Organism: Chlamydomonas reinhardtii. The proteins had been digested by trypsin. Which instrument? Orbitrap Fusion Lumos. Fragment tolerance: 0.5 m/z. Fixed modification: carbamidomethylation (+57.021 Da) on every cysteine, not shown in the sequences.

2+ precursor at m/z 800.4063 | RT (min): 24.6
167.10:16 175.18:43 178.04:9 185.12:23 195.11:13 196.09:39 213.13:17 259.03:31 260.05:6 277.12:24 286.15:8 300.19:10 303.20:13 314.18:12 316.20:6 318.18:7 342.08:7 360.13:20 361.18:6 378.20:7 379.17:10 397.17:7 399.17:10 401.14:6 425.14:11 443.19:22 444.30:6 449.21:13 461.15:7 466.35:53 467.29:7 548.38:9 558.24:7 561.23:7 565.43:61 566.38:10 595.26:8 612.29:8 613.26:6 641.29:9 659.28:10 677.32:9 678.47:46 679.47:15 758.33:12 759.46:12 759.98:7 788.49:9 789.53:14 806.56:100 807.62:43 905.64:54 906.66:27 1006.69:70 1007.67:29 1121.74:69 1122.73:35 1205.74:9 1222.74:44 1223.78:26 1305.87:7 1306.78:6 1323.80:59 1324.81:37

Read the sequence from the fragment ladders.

Precursor record: m/z 800.4063 | charge 2+ | neutral mass 1598.798 Da.

The y series goes from the C-terminus, and its starting value is water plus a proton (19.018):
y1 175.18: +156.16 = R
y2 303.20: +128.02 = K/Q
y3 466.35: +163.15 = Y
y4 565.43: +99.08 = V
y5 678.47: +113.04 = L/I
y6 806.56: +128.09 = K/Q
y7 905.64: +99.08 = V
y8 1006.69: +101.05 = T
y9 1121.74: +115.05 = D
y10 1222.74: +101.00 = T
y11 1323.80: +101.06 = T
From the final y ion to the full peptide (MH+): 276.01 = a gap (could be E + F, or E + M(+15.99), or L/I + Y, in either order)

b ladder from the N-terminus, baseline proton = 1.007:
b2 277.12: +276.11 = a gap (could be E + F, or E + M(+15.99), or L/I + Y, in either order)
b3 378.20: +101.08 = T

These steps get as far as [gap 276.11]TTDTV(K/Q)LVY(K/Q)R, leaving the gaps open. L stands for leucine or isoleucine, which have the same mass.

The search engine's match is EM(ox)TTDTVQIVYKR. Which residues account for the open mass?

The gap of 276.11 is EM(ox), calculated 276.078.
Its calculated mass is 1598.797 Da, and the precursor gives 1598.798.

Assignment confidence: 99%
Fragment assignments:
175.18 y1
303.20 y2
466.35 y3
565.43 y4
678.47 y5
806.56 y6
905.64 y7
1006.69 y8
1121.74 y9
1222.74 y10
1323.80 y11
277.12 b2
378.20 b3
286.15 y2-NH3
548.38 y4-NH3
789.53 y6-NH3
1205.74 y10-NH3
1305.87 y11-H2O
360.13 b3-H2O
461.15 b4-H2O
677.32 b6-H2O
467.29 y3 iso1
566.38 y4 iso1
679.47 y5 iso1
807.62 y6 iso1
906.66 y7 iso1
1007.67 y8 iso1
1122.73 y9 iso1
1223.78 y10 iso1
1324.81 y11 iso1